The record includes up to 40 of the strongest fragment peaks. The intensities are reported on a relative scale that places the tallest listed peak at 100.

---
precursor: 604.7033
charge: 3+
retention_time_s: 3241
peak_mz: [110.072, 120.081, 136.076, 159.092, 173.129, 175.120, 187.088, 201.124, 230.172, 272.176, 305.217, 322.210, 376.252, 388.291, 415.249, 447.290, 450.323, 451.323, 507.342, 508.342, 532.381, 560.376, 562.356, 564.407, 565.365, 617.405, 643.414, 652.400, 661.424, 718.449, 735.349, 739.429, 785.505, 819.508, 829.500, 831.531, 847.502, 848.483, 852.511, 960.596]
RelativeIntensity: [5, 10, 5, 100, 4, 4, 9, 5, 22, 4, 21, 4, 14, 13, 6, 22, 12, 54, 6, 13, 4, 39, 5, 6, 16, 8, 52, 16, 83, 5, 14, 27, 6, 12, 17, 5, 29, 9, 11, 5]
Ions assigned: y1 +K[TMTpro] at 451.323 | y2 +N at 565.365 | y3 +S at 652.400 | y4 +S at 739.429 | y5 +L at 852.511 | b1 +[TMTpro]-A at 376.252 | b2 +A at 447.290 | b3 +L at 560.376 | b4 +T at 661.424 | b5 +W at 847.502 | b6 +I at 960.596 | b4-H2O at 643.414 | b5-H2O at 829.500 | a3 at 532.381 | a5 at 819.508 | int LS-CO at 173.129 | int LS at 201.124 | immonium W at 159.092 | whole tag at 305.217
Peptide: [TMTpro]-AALTWILSSNK[TMTpro]
Estimated probability: 99%
Mass error: +4.3 ppm
Share of listed intensity explained: 75%
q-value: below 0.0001
Protein: LEM domain-containing protein 2 (Lemd2, Q6DVA0)
Organism: Mus musculus
Order not fixed by the main ion series: none

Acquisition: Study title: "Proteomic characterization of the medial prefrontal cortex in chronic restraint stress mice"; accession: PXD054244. Sampled organism(s): Mus musculus. Conditions of this sample: material: medial prefrontal cortex. The proteins underwent trypsin digestion. The instrument in this experiment was Orbitrap Fusion Lumos.